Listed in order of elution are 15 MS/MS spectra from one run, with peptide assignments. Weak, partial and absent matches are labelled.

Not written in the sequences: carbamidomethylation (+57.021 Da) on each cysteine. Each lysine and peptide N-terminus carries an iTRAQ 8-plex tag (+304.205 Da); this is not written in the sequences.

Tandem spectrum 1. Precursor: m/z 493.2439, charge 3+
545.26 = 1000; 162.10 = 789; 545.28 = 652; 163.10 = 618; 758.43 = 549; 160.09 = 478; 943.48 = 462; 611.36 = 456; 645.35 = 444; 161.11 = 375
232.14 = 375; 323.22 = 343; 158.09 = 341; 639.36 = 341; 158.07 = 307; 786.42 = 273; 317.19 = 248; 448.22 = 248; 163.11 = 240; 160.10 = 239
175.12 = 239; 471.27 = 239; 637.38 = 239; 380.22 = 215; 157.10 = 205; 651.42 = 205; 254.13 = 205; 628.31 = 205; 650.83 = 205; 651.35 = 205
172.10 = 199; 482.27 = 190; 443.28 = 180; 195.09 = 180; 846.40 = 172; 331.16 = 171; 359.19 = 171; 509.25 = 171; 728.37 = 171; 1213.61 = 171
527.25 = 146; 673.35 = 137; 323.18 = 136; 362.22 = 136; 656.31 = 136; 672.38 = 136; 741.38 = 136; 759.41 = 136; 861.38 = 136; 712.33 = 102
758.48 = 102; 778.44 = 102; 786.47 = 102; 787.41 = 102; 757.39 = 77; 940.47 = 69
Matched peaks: no assignments
Best match: no peptide assigned

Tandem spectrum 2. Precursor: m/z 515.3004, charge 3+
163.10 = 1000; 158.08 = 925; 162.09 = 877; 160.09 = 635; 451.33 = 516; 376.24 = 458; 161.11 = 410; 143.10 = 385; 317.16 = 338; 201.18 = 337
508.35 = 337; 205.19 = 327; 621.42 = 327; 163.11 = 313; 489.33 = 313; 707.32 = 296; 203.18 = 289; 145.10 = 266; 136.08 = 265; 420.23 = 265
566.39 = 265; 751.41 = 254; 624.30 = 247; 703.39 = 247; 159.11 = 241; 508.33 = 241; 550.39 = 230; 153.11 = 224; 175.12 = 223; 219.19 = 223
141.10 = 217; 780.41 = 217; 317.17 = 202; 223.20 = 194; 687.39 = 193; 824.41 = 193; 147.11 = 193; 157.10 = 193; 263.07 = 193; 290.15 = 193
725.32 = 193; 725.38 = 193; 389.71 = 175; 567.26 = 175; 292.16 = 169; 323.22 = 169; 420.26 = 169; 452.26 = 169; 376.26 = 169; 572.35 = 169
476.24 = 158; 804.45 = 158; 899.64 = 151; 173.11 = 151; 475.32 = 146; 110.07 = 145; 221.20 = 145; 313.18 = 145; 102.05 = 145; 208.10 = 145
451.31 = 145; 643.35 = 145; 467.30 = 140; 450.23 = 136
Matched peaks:
- y1 +K, 451.31
- y2 +G, 508.35
- y3 +L, 621.42
- b3 +DM(ox)G, 624.30
- b5 +TV, 824.41
- b4-H2O, 707.32
Best match: DM(ox)GTVVLGK
Reliability: 90%
Other contenders: none found
Calculated mass: 1542.8901 Da; Precursor mass error: -6.9 ppm; Intensity explained: 9%; Order not fixed by the main ion series: D1-G3, T4-V5

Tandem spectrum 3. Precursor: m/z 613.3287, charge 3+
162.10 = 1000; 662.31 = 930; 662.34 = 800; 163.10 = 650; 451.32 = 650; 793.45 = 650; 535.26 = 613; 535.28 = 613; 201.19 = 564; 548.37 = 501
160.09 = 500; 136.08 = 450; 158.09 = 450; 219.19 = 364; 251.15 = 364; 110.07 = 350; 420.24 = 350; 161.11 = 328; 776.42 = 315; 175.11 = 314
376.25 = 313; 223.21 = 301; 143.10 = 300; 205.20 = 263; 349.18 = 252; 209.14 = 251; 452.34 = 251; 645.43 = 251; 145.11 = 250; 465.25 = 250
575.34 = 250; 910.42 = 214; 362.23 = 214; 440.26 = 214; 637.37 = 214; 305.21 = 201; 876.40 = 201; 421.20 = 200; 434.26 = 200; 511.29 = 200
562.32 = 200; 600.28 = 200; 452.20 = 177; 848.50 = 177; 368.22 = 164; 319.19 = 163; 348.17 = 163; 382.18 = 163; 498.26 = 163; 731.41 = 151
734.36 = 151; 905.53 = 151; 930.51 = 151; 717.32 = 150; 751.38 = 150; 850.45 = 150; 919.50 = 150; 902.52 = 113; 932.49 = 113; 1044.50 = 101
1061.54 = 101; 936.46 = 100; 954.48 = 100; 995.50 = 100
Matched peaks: no assignments
Best match: not identified

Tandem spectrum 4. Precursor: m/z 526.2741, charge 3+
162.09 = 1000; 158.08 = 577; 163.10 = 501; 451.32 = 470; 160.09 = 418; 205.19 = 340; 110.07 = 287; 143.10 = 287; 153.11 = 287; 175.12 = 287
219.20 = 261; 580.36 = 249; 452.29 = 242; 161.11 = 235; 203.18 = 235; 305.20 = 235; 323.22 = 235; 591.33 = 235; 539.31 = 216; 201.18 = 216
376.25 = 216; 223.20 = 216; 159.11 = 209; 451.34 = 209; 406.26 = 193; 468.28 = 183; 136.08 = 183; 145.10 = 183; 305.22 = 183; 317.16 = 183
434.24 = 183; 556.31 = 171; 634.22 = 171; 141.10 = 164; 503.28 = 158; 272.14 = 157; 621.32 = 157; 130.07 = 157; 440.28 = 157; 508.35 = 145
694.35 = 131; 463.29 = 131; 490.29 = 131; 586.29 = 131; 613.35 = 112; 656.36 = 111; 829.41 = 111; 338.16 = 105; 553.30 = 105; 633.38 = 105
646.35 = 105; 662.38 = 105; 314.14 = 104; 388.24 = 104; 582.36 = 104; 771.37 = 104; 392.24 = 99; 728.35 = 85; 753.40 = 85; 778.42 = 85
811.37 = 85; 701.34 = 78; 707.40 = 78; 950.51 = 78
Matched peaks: no assignments
Best match: not identified

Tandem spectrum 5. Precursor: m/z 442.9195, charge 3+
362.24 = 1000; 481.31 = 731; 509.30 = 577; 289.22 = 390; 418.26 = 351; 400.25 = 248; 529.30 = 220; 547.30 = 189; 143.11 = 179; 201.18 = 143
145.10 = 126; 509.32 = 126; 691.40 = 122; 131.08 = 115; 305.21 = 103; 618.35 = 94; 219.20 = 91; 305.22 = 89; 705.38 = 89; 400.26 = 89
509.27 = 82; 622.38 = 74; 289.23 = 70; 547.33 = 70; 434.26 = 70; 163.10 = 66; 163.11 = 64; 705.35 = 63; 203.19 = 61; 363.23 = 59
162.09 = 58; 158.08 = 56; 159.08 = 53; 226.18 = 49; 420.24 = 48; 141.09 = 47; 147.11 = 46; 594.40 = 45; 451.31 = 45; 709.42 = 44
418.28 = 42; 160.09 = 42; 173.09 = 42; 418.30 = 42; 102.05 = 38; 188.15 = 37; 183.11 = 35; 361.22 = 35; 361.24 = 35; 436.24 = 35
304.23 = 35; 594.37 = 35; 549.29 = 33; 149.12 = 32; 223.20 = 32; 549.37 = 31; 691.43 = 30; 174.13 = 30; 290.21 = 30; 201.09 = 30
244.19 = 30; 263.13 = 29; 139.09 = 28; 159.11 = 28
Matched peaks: no assignments
Best match: not identified

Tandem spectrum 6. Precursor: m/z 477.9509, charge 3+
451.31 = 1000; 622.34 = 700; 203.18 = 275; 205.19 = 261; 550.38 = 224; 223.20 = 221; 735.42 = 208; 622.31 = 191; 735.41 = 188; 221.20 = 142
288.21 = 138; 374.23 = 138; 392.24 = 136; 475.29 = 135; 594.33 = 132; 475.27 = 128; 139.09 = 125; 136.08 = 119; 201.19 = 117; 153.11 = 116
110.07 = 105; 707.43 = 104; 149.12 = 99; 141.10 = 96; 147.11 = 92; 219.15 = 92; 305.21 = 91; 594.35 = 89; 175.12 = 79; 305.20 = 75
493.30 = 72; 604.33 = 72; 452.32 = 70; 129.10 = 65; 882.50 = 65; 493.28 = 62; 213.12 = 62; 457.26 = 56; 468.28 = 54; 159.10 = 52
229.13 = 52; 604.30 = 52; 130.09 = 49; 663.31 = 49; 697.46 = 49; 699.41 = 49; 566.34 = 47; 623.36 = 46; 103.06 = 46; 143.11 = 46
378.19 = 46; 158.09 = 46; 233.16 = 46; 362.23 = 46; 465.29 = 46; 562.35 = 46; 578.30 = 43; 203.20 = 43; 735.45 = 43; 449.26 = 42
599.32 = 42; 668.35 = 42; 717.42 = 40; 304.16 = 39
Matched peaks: no assignments
Best match: unassigned

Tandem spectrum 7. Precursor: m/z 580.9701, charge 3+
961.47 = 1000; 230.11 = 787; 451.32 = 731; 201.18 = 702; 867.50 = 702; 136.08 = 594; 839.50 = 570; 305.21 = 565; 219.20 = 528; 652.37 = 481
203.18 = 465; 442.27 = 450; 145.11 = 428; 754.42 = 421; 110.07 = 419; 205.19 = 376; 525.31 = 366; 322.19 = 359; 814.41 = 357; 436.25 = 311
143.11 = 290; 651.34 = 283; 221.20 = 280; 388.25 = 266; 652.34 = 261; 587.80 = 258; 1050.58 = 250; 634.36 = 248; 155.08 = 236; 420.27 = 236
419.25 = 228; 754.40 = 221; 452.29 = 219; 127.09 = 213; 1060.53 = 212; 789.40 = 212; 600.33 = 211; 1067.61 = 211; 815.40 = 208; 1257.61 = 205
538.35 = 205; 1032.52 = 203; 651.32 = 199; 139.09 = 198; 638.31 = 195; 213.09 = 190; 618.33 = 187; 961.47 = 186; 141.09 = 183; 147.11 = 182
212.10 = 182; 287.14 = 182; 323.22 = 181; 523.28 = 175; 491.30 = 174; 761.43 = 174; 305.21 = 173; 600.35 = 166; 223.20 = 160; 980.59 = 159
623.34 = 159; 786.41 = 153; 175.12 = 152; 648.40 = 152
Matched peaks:
- y1 +K, 451.32
- b1 +M, 436.25
- b2 +S, 523.28
- b3 +Q, 651.34
- b4 +Y, 814.41
- a3, 623.34
- a4, 786.41
- imm Y, 136.08
- tag ion, 305.21
Best match: MSQYLESM(ox)K
Reliability: 90%
Other contenders: none found
Calculated mass: 1739.9048 Da; Precursor mass error: -9.3 ppm; Intensity explained: 17%; Order not fixed by the main ion series: L5-M8

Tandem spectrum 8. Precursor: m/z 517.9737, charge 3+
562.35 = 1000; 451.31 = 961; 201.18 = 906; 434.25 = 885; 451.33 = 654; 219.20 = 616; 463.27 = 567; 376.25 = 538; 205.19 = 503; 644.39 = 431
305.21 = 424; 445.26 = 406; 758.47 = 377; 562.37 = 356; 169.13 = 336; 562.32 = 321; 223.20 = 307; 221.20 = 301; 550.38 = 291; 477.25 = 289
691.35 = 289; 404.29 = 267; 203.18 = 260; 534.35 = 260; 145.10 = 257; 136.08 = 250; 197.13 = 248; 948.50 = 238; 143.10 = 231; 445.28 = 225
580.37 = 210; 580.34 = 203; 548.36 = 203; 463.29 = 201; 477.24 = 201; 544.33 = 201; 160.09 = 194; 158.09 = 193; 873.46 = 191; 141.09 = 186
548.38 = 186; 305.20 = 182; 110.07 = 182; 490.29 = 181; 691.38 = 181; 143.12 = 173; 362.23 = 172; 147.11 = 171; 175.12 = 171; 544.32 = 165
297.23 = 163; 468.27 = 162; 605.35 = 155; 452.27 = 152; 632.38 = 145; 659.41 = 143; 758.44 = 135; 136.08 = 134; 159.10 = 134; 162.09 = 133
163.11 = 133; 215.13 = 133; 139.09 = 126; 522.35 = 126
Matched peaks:
- y1 +K, 451.31
- y2 +P, 548.36
- b1 +G, 362.23
- b2 +D, 477.25
- b4 +VD, 691.35
- b6-H2O, 873.46
- tag ion, 305.21
Best match: GDVDLSLPK
Reliability: 60%
Other contenders: none found

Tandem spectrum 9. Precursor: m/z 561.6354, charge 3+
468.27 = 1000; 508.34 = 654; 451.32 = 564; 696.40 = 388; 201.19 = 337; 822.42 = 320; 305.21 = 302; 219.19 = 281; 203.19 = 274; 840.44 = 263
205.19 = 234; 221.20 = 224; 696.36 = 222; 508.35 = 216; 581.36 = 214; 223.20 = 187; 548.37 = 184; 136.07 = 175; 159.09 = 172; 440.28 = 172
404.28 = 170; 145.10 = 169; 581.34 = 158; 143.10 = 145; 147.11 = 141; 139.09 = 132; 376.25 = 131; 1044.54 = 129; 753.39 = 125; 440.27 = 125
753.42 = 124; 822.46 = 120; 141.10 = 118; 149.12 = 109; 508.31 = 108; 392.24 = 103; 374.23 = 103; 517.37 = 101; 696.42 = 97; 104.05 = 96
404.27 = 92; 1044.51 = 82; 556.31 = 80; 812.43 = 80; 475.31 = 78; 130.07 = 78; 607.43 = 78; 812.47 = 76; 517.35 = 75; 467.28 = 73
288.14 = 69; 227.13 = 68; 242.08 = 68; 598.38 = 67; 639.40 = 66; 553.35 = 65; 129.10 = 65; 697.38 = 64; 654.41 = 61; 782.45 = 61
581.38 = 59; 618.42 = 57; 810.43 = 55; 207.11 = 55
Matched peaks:
- y1 +K, 451.32
- y2 +G, 508.34
- b1 +Y, 468.27
- b2 +I, 581.36
- b3 +D, 696.40
- b4 +G, 753.39
- b5 +S, 840.44
- b7 +FG, 1044.54
- b5-H2O, 822.42
- a1, 440.28
- imm M, 104.05
- imm Y, 136.07
- tag ion, 305.21
Best match: YIDGSFGMGK
Reliability: 99%
Other contenders: none found
Calculated mass: 1681.8959 Da; Precursor mass error: -6.8 ppm; Intensity explained: 42%; Order not fixed by the main ion series: F6-G7

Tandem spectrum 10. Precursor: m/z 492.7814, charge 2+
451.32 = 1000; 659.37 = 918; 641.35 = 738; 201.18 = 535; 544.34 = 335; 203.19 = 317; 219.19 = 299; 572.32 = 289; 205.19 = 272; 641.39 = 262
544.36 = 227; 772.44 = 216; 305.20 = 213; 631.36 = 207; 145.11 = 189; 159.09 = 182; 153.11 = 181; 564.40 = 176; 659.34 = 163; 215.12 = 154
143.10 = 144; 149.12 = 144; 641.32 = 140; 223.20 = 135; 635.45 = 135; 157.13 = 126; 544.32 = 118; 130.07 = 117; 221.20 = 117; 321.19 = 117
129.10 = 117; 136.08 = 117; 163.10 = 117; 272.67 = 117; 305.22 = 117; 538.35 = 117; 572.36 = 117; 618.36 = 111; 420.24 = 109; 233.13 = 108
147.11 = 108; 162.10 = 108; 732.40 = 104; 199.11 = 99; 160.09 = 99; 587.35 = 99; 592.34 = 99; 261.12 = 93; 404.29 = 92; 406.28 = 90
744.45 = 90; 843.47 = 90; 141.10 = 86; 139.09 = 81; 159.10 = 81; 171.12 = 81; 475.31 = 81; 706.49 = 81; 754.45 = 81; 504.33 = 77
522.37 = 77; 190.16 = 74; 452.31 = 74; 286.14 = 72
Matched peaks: no assignments
Best match: none found

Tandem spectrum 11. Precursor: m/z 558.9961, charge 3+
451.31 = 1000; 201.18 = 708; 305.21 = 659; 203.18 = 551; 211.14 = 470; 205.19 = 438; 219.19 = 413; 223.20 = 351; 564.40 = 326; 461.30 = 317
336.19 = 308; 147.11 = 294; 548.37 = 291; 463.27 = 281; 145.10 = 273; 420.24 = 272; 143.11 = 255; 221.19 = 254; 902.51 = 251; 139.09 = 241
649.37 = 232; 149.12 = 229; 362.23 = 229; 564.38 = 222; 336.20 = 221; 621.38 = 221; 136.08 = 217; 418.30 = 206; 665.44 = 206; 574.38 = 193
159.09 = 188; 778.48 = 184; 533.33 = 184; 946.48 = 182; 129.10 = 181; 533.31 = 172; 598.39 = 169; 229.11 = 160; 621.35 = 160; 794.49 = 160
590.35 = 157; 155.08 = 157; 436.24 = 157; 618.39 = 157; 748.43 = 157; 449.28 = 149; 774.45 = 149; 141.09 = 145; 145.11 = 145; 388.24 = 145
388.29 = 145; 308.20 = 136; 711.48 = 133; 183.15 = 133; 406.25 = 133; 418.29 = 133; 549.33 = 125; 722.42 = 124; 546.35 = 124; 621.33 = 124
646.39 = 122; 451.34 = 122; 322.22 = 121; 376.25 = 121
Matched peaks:
- y1 +K, 451.31
- y2 +I, 564.40
- y3 +F, 711.48
- b1 +T, 406.25
- b2 +G, 463.27
- b3 +W, 649.37
- b4 +V, 748.43
- b6-H2O, 946.48
- a3, 621.38
Best match: TGWVESFIK
Reliability: 99%
Other contenders: none found
Calculated mass: 1673.9602 Da; Precursor mass error: +3.7 ppm; Intensity explained: 18%; Order not fixed by the main ion series: E5-S6

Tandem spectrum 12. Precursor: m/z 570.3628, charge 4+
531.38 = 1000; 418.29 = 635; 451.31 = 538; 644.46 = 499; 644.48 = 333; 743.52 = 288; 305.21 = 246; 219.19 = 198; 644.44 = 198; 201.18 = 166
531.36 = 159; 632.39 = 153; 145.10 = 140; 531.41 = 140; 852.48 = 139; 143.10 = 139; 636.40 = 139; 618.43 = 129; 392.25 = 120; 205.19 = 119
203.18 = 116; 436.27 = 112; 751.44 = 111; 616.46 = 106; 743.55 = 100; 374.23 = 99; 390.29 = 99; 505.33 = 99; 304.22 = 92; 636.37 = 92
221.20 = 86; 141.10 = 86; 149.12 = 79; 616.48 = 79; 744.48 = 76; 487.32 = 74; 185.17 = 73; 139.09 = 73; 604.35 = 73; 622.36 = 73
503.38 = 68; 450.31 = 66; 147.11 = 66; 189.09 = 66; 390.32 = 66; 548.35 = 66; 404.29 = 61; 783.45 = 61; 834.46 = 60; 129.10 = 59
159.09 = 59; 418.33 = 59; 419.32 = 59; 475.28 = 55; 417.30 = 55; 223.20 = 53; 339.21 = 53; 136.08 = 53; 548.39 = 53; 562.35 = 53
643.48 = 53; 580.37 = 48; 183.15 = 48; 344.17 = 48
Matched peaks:
- y1 +K, 451.31
- b1 +L, 418.29
- b2 +L, 531.38
- b3 +L, 644.46
- b4 +V, 743.52
- y2-H2O, 562.35
- a1, 390.29
- a2, 503.38
- a3, 616.46
Best match: LLLVKEHGISEK
Reliability: 65%
Other contenders: none found

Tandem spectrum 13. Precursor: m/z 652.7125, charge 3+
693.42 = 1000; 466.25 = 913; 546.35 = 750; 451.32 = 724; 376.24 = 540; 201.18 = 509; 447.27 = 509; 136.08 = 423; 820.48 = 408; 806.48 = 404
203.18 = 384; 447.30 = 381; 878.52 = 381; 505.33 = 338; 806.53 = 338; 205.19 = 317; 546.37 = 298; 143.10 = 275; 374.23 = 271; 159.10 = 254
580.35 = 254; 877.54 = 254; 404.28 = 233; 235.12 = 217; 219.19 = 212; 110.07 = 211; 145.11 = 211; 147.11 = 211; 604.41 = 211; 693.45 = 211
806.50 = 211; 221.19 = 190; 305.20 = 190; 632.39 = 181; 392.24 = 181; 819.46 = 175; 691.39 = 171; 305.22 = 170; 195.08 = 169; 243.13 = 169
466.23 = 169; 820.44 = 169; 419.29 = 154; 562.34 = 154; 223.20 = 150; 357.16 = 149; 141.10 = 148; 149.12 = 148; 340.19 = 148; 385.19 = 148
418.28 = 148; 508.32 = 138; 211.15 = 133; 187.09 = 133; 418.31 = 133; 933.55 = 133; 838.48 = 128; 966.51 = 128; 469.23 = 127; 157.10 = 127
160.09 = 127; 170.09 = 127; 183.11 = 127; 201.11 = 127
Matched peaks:
- y1 +K, 451.32
- y2 +E, 580.35
- y5 +EEQ, 966.51
- b1 +A, 376.24
- b3 +AV, 546.35
- b4 +F, 693.42
- b5 +L, 806.50
- b6 +A, 877.54
- y2-H2O, 562.34
- y3-NH3, 691.39
- y4-H2O, 819.46
- y4-NH3, 820.44
- a2, 419.29
Best match: AAVFLALEEQEK
Reliability: 99%
Other contenders: none found
Calculated mass: 1955.1189 Da; Precursor mass error: -1.7 ppm; Intensity explained: 28%; Order not fixed by the main ion series: A2-V3, E8-Q10

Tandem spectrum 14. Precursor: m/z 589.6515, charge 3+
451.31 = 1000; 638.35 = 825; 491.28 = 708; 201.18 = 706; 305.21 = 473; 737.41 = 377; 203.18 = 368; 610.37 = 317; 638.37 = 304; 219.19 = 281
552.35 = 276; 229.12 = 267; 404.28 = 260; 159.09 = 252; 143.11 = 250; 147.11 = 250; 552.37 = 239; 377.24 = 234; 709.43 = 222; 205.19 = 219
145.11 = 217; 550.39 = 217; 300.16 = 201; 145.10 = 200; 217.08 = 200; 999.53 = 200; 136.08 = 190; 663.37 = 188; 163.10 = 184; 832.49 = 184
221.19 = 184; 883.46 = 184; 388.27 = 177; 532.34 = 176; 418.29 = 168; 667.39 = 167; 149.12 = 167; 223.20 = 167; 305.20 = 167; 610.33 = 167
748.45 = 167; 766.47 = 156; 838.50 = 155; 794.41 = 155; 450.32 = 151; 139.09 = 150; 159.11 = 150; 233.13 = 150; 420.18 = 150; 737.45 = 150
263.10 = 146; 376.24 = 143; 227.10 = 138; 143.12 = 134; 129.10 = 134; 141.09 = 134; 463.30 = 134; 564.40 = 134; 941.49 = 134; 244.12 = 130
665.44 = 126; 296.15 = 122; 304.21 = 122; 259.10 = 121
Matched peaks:
- y1 +K, 451.31
- y2 +T, 552.37
- y3 +D, 667.39
- y5 +DT, 883.46
- b1 +W, 491.28
- b2 +F, 638.35
- b5 +VFD, 999.53
- a1, 463.30
- a2, 610.37
- a3, 709.43
- imm W, 159.09
Best match: WFVFDTDTK
Reliability: 85%
Other contenders: none found
Calculated mass: 1765.9500 Da; Precursor mass error: -9.8 ppm; Intensity explained: 28%; Order not fixed by the main ion series: V3-F4

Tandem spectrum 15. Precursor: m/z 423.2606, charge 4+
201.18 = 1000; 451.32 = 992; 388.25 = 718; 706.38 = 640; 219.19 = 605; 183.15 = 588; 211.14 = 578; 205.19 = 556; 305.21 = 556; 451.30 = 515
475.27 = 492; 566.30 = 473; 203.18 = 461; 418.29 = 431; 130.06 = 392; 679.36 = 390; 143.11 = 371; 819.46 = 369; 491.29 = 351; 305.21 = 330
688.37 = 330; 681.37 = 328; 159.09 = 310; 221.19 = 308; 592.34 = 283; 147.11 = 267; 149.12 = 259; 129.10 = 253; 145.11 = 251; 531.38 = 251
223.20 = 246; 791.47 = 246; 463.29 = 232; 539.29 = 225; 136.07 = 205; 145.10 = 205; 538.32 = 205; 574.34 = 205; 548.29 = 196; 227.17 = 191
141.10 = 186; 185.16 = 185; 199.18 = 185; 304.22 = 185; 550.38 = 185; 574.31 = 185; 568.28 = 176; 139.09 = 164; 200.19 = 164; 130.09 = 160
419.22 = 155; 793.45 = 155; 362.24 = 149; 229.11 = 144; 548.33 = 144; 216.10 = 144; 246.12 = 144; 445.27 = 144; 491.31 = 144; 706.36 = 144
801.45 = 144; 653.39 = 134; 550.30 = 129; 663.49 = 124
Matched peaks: no assignments
Best match: none found

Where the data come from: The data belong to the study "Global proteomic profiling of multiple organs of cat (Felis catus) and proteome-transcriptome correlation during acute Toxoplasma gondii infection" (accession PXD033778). Sample origin: Felis catus. The sample: time: 7 days post-infection. The protease used was trypsin. What were the spectra measured on? TripleTOF 5600.